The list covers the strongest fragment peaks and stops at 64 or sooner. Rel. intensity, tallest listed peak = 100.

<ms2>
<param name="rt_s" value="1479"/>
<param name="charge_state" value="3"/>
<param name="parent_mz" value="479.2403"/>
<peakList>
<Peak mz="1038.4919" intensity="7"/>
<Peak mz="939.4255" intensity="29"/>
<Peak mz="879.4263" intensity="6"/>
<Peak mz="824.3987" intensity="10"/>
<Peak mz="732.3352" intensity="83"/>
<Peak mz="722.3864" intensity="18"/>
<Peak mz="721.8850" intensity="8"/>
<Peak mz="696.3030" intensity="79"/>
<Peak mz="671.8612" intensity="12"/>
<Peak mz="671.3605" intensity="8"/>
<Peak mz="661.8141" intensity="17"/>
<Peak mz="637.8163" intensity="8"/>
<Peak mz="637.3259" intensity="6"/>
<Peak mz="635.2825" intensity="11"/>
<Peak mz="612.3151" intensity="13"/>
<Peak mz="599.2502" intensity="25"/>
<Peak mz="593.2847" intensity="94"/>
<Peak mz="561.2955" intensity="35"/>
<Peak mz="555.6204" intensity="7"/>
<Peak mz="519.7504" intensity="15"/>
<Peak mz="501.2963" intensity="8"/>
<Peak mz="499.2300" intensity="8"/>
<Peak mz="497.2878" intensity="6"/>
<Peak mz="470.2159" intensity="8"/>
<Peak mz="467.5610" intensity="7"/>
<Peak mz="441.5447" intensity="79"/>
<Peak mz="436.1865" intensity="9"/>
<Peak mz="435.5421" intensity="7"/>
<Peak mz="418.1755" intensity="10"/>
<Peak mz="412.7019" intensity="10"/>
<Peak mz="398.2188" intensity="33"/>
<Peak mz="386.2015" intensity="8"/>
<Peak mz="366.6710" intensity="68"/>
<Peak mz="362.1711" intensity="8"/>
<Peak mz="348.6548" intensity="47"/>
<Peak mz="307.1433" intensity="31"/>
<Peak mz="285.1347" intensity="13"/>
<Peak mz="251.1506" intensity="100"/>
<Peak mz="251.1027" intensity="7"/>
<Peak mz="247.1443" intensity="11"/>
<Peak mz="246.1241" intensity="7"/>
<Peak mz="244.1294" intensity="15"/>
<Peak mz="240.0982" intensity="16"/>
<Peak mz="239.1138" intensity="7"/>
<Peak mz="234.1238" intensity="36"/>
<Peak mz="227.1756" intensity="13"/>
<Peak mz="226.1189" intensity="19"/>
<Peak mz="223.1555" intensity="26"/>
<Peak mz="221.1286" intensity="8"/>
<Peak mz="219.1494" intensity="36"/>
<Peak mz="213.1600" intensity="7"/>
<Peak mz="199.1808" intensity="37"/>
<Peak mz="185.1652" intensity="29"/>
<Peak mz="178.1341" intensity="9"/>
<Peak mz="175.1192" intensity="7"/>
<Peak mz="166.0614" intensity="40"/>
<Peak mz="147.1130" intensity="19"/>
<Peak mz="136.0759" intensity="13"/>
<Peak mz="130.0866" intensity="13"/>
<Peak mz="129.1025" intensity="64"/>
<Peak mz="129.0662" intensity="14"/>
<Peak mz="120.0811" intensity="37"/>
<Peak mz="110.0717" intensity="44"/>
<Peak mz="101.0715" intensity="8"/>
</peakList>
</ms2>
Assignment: LHFVDKPYEC[Carbamidomethyl]K (99%)
Modifications: carbamidomethylation on C10 | Error: +1.7 ppm | Source protein: Zinc finger protein 82 homolog (ZFP82, Q8N141) | Position in protein: 163-173 | Taxon: Homo sapiens | Precursor neutral mass: 1434.699 Da | Stretches of unproven order: none
Interpreted peaks: y1 = 147.1130, y2 = 307.1433, y3 = 436.1865, y4 = 599.2502, y5 = 696.3030, y5++ = 348.6548, y6 = 824.3987, y6++ = 412.7019, y7 = 939.4255, y7++ = 470.2159, y8 = 1038.4919, y8++ = 519.7504, y9++ = 593.2847, y10++ = 661.8141, y10+++ = 441.5447, b2 = 251.1506, b3 = 398.2188, b4 = 497.2878, b5 = 612.3151, y1-H2O = 129.1025, y1-NH3 = 130.0866, y3-H2O = 418.1755, a2 = 223.1555, FV-CO internal = 219.1494, DK internal = 244.1294, FV internal = 247.1443, HF internal = 285.1347, FVD internal = 362.1711, HFVD internal = 499.2300, imm(H) = 110.0717, imm(F) = 120.0811, imm(Y) = 136.0759

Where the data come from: The biological source of the sample is Homo sapiens. Sample conditions: strain: U2OS; material: cells; method: Q Exactive HF; fraction: F3. The digesting enzyme was trypsin. Precursors were fragmented using HCD.